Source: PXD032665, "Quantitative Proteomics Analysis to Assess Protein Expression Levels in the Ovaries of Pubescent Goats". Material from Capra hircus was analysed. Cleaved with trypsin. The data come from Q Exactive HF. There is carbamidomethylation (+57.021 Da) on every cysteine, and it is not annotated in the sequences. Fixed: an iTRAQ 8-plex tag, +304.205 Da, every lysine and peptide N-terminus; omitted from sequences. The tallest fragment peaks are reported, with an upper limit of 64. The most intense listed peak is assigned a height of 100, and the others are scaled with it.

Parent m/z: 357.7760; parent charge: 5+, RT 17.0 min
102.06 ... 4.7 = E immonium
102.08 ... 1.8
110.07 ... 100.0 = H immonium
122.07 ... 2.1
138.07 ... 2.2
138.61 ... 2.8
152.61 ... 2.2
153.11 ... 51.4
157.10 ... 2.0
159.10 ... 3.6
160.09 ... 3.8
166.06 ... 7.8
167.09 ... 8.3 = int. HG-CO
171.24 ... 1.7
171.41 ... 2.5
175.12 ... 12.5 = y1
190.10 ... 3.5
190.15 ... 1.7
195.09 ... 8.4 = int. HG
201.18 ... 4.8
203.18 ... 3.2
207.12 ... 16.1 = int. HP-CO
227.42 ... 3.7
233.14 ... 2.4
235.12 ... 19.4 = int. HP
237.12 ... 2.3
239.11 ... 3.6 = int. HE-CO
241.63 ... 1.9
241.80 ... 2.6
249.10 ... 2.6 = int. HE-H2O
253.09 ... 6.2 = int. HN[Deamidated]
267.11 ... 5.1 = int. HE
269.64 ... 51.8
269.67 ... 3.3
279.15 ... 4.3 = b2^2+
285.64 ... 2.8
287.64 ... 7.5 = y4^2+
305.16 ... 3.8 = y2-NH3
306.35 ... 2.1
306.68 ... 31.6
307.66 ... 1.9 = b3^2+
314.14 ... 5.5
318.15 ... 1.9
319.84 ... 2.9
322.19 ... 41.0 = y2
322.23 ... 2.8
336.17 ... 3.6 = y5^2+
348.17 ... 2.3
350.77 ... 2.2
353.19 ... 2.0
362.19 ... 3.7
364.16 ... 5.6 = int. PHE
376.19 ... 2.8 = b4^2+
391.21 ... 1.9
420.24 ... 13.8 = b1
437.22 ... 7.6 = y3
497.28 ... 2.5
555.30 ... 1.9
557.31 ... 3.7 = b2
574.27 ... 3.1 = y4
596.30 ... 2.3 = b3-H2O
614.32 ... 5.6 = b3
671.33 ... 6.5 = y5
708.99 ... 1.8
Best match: DHGHPHEPHN[Deamidated]FR (0.99)
Precursor mass error: -0.5 ppm | Intensity explained: 56% | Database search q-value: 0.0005 | Residues whose order the peaks leave open: P5-E7